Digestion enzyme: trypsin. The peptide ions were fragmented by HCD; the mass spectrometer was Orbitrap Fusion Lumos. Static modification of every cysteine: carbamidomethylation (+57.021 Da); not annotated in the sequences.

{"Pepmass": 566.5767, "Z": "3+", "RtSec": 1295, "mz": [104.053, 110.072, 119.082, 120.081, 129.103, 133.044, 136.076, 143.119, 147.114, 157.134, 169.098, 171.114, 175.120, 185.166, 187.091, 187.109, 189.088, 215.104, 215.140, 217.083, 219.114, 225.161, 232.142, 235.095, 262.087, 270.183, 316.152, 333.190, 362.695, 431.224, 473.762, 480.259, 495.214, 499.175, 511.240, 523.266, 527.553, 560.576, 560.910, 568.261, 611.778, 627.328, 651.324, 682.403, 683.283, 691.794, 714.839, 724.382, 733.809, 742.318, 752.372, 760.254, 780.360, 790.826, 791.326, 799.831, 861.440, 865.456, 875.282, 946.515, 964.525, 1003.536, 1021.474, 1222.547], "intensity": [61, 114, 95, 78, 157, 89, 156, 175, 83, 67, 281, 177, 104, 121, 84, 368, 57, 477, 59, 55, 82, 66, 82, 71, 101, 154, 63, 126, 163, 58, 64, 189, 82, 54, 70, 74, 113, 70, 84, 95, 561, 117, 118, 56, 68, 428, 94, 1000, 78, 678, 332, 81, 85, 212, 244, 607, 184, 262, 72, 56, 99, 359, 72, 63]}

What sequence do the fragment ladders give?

In neutral form, the 3+ precursor at m/z 566.5767 has a mass of 1696.708 Da.

Stepping through the y ions from the C-terminus, beginning from water plus a proton (19.018):
y1 175.120: +156.102 = R
y2 232.142: +57.022 = G
y3 333.190: +101.048 = T
y4 480.259: +147.069 = F
y5 627.328: +147.069 = F
y6 724.382: +97.054 = P
y7 861.440: +137.058 = H
y8 1021.474: +160.034 = C(+57.02)
y10 1222.547: +201.073 = a gap (could be N + S, in either order)
What is left from the last y ion to MH+: 475.17 = an open gap

b series (read from the N-terminus; start 1.007, a proton):
b2 215.104: +214.097 = a gap (could be D + V, in either order)
b3 316.152: +101.048 = T

From b 316.152, y 1222.547 and the neutral mass: 160.02 = C(+57.02)

So far the sequence reads [214.097]TC[201.073]CHPFFTGR, with masses in place of the unread parts.

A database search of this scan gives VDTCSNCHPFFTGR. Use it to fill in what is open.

VD weighs 214.095, for the gap of 214.097.
SN weighs 201.075, for the gap of 201.073.
Calculated mass 1696.709 Da; observed 1696.708 Da.

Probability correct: 99%
Identified fragments: {"175.120": "y_1", "232.142": "y_2", "333.190": "y_3", "480.259": "y_4", "627.328": "y_5", "724.382": "y_6", "362.695": "y_6^2", "861.440": "y_7", "431.224": "y_7^2", "1021.474": "y_8", "511.240": "y_8^2", "568.261": "y_9^2", "1222.547": "y_10", "611.778": "y_10^2", "691.794": "y_11^2", "742.318": "y_12^2", "495.214": "y_12^3", "799.831": "y_13^2", "215.104": "b_2", "316.152": "b_3", "790.826": "y_13-H2O^2", "791.326": "y_13-NH3^2", "187.109": "a_2", "560.576": "precursor-H2O^3", "189.088": "internal-DT-CO", "217.083": "internal-DT", "262.087": "internal-TC", "499.175": "internal-SNCH", "110.072": "imm(H)", "120.081": "imm(F)", "133.044": "imm(C(cam))", "560.910": "precursor-H2O^3 iso1"}